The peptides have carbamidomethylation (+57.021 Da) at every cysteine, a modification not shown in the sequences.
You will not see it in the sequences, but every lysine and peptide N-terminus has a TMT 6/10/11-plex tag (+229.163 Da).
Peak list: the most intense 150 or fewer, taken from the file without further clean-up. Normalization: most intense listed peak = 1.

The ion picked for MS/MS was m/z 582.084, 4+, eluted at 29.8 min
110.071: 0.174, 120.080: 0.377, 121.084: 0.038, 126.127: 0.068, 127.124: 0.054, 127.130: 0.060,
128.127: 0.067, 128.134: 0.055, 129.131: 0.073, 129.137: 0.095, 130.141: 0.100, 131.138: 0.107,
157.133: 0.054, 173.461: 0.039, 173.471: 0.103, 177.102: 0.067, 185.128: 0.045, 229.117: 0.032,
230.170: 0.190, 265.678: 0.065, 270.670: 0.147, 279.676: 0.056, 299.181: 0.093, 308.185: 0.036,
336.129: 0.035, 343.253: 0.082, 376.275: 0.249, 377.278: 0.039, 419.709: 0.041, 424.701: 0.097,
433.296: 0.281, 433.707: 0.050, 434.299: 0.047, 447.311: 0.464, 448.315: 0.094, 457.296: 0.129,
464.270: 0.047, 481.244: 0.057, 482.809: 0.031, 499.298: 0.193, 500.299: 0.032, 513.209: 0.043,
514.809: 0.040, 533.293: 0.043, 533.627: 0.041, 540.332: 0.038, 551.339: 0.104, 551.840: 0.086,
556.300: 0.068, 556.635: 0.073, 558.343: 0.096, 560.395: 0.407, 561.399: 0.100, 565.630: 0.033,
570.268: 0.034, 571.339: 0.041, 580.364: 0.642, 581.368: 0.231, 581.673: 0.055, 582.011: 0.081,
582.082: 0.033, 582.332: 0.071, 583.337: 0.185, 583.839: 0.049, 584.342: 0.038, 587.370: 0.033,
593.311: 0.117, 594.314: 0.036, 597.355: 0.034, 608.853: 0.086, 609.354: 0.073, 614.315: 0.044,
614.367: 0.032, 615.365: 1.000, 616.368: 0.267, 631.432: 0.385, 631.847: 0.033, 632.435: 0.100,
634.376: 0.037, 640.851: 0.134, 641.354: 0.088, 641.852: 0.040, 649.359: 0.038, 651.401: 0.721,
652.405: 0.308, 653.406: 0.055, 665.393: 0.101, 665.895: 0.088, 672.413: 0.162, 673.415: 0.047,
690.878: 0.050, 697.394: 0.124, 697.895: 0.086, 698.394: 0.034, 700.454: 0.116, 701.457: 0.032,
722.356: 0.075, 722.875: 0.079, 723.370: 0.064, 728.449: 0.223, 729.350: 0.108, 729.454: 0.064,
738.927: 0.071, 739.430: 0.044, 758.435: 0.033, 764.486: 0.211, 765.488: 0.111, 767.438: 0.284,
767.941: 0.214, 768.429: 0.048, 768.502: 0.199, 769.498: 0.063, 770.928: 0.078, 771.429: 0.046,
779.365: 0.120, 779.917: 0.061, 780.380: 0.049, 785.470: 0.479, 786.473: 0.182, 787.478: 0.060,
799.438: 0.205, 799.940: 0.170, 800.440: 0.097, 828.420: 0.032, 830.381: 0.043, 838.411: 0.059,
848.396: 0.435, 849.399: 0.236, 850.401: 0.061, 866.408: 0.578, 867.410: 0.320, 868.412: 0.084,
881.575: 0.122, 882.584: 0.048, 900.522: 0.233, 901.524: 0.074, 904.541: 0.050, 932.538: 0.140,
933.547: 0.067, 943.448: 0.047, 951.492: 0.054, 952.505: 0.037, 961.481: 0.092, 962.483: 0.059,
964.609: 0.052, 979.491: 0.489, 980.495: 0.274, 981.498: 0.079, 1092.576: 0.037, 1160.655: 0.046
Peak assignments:
376.275 → y1+
447.311 → y2+
560.395 → y3+
631.432 → y4+
881.575 → y6+
514.809 → y7++
640.851 → y9++
697.394 → y10++
770.928 → y11++
799.438 → y12++
533.293 → y12+++
343.253 → b1+
457.296 → b2+
558.343 → b3+
615.365 → b4+
728.449 → b5+
785.470 → b6+
932.538 → b7+
1160.655 → b9+
649.359 → b10++
722.875 → b11++
565.630 → b13+++
964.609 → y7-CH4SO+
482.809 → y7-CH4SO++
608.853 → y9-CH4SO++
631.847 → y9-H2O++
665.393 → y10-CH4SO++
738.927 → y11-CH4SO++
767.438 → y12-CH4SO++
540.332 → b3-H2O+
597.355 → b4-H2O+
587.370 → a4+
700.454 → a5+
904.541 → a7+
582.082 → precursor++++
157.133 → int(AL-CO)
185.128 → int(AL)
229.117 → int(LD)
513.209 → int(LDHM(ox))
110.071 → imm. H
120.080 → imm. F
230.170 → whole tag
126.127 → reporter ion
127.124 → reporter ion
127.130 → reporter ion
128.127 → reporter ion
128.134 → reporter ion
129.131 → reporter ion
129.137 → reporter ion
130.141 → reporter ion
131.138 → reporter ion
121.084 → imm. F 13C
377.278 → y1+ 13C
448.315 → y2+ 13C
533.627 → y12+++ 13C
561.399 → y3+ 13C
582.332 → precursor++++ 13C
609.354 → y9-CH4SO++ 13C
616.368 → b4+ 13C
632.435 → y4+ 13C
641.354 → y9++ 13C
641.852 → y9++ 13C2
665.895 → y10-CH4SO++ 13C
697.895 → y10++ 13C
698.394 → y10++ 13C2
701.457 → a5+ 13C
723.370 → b11++ 13C
729.454 → b5+ 13C
739.430 → y11-CH4SO++ 13C
767.941 → y12-CH4SO++ 13C
771.429 → y11++ 13C
786.473 → b6+ 13C
787.478 → b6+ 13C2
799.940 → y12++ 13C
800.440 → y12++ 13C2
882.584 → y6+ 13C
933.547 → b7+ 13C
Candidate: INTGIGFLDHM(ox)LHALAK (prob. 0.99)
Mods: oxidation on M11
Intensity explained: 51%
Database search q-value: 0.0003
From protein: Imidazoleglycerol-phosphate dehydratase (CTHT_0066510, G0SGJ1)
Measured neutral mass: 2324.307 Da
Residues the ladder does not order: L12-H13

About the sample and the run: The sample is from Thermochaetoides thermophila. Experimental condition: strain: CGMCC 3.17990; material: mycelium; medium: CCM medium; time: 3 days growth; temperature: 30, 50 and 55 °C mixed in one TMT set; fraction: 6. Proteolysis: trypsin. The spectra come from Q Exactive Plus, and fragmentation was by HCD.